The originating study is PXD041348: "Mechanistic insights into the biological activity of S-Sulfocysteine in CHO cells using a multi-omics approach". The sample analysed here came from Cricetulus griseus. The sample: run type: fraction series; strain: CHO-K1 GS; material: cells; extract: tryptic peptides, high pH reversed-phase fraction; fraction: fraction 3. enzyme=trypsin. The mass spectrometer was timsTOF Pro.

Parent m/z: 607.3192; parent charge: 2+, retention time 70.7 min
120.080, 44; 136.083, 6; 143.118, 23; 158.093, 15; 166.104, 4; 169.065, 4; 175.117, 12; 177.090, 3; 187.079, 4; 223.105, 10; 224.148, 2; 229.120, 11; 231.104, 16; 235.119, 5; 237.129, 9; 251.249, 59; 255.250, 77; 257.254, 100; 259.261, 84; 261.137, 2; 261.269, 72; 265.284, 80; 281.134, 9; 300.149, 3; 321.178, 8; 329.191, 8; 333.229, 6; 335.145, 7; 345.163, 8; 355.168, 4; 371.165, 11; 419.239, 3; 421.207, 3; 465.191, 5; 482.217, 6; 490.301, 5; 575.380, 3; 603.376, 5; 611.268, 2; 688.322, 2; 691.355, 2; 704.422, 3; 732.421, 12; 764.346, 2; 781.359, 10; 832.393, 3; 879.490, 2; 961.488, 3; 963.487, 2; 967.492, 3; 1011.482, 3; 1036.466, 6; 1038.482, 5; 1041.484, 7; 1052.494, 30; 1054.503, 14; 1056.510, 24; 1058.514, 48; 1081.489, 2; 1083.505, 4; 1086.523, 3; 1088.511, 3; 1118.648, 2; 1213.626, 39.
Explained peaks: [(175.12, "y1"), (335.15, "y2"), (482.22, "y3"), (611.27, "y4"), (781.36, "y6"), (490.30, "b2"), (603.38, "b3"), (732.42, "b4"), (879.49, "b5"), (158.09, "y1-NH3"), (465.19, "y3-NH3"), (764.35, "y6-NH3"), (575.38, "a3"), (704.42, "a4"), (1213.63, "precursor"), (120.08, "F immonium")]
Potential peptides:
1) [TMTpro]-QGLEFC[Carbamidomethyl]R, probability 90%
PTMs: a TMTpro tag on the N-terminus and carbamidomethylation on C6
Elemental formula: C46[13C]7H85N13[15N]2O15S
Mass error: -0.6 ppm
Intensity explained: 18%
Bonds covered: 6 of 6
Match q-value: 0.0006
Species: Cricetulus griseus
Order taken from the database: none